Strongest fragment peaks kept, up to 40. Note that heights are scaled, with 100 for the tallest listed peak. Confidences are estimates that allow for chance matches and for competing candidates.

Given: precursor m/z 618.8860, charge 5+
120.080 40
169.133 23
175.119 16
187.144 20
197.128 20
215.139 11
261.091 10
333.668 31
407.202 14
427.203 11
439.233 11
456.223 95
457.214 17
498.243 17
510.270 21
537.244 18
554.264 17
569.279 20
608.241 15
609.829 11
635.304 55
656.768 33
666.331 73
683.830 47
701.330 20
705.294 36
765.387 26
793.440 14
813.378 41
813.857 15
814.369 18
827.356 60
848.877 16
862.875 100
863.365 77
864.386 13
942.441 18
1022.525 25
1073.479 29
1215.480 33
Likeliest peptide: GEFYSENHHNPPPFAPPVMEFPAAHDR (prob. 0.99)
Modified residues: none; Formula: C141H192N38O40S; Calculated monoisotopic mass: 3089.3879 Da; Bond coverage: 14 of 26
Explained peaks: 120.080: Imm-F; 169.133: int. PV-CO; 175.119: y1; 197.128: int. PV; 261.091: int. ME; 333.668: y6++; 407.202: y7++; 427.203: y3; 439.233: int. PPPF; 456.223: y12+++; 498.243: y4; 510.270: int. PPPFA; 537.244: y9++; 554.264: int. PPVME; 569.279: y5; 608.241: b10++; 635.304: y11++; 656.768: b11++; 666.331: y6; 683.830: y12++; 701.330: int. PPVMEF; 705.294: b12++; 827.356: b14++; 862.875: b15++; 942.441: y8; 1073.479: y9; 1215.480: b10

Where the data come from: This sample is of Homo sapiens origin. Experimental condition: material: colon biopsy tissue; clinical group: severe ulcerative colitis; treatment: none (no infliximab history). The digesting enzyme was trypsin. Instrument: Orbitrap Exploris 480; fragmentation: HCD.